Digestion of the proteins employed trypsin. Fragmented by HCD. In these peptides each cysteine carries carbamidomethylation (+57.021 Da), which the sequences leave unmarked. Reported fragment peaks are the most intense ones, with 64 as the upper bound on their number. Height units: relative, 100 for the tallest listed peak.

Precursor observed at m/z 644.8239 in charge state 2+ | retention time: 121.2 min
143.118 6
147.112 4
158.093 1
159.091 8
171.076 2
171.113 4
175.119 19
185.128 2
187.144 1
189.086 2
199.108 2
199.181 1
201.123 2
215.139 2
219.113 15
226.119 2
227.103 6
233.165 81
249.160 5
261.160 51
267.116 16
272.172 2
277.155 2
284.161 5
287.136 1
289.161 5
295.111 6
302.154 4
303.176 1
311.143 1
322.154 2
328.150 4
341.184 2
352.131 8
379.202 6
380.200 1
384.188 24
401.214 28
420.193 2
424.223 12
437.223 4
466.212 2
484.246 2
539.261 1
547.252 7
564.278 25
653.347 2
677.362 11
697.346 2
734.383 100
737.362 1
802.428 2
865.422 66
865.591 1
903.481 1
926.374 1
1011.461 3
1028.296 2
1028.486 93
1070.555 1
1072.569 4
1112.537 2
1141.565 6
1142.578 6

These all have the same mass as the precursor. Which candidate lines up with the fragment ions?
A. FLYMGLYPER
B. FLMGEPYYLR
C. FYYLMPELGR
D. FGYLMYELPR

A

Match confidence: 0.99
Ions assigned: 143.118 [GL-28 internal], 158.093 [y1-17], 171.113 [GL internal], 175.119 [y1], 199.108 [PE-28 internal], 227.103 [PE internal], 233.165 [a2], 249.160 [LY-28 internal], 261.160 [b2], 267.116 [YM-28 internal], 277.155 [LY internal], 287.136 [y2-17], 295.111 [YM internal], 302.154 [MGL internal], 352.131 [YMG internal], 384.188 [y3-17], 401.214 [y3], 424.223 [b3], 547.252 [y4-17], 564.278 [y4], 677.362 [y5], 734.383 [y6], 865.422 [y7], 1011.461 [y8-17], 1028.486 [y8], 1141.565 [y9], 1142.578 [y9 13C]